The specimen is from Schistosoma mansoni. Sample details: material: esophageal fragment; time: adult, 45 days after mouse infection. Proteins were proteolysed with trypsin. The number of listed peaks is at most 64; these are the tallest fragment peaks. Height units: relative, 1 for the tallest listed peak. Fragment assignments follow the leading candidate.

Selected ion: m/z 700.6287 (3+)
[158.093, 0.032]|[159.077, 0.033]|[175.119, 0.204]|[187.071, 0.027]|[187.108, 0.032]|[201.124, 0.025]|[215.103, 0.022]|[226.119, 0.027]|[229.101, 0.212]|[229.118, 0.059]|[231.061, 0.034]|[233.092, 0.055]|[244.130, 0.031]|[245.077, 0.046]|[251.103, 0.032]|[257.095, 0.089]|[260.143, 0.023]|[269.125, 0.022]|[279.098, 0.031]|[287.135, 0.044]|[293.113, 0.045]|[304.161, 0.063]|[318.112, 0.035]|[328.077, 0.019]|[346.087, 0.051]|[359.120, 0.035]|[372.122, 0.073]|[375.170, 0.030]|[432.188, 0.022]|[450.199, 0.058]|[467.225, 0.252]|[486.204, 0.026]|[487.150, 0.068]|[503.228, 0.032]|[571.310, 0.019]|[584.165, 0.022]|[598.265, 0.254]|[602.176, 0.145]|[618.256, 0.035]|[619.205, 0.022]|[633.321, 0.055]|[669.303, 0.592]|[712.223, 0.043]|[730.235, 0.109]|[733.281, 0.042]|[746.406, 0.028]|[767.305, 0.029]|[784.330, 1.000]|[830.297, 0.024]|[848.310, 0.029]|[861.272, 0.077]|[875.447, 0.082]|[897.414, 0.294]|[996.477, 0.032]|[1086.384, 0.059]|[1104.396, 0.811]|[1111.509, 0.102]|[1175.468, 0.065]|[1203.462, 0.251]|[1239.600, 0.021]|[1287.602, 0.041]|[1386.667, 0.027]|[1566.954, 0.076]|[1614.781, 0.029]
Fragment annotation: 175.119: y1 +R; 304.161: y2 +E; 467.225: y3 +Y; 598.265: y4 +M; 669.303: y5 +A; 784.330: y6 +D; 897.414: y7 +I; 996.477: y8 +V; 1111.509: y9 +D; 1239.600: y10 +K; 257.095: b2 +C(+39.99)L; 372.122: b3 +D; 487.150: b4 +D; 602.176: b5 +D; 730.235: b6 +Q; 861.272: b7 +M; 1104.396: b9 +KD; 1203.462: b10 +V; 158.093: y1-NH3; 287.135: y2-NH3; 450.199: y3-NH3; 767.305: y6-NH3; 584.165: b5-H2O; 712.223: b6-H2O; 1086.384: b9-H2O; 229.101: a2; 1175.468: a10; 159.077: int. DA-CO; 187.071: int. DA; 187.108: int. DV-CO; 201.124: int. LD-CO; 215.103: int. DV; 229.118: int. LD; 231.061: int. DD; 244.130: int. KD; 260.143: int. MK; 293.113: int. YE; 318.112: int. DAM; 346.087: int. DDD; 359.120: int. DDQ; 375.170: int. MKD; 503.228: int. DQMK
Plausible peptides:
  C(+39.99)LDDDQMKDVIDAMYER | more likely than not, 75%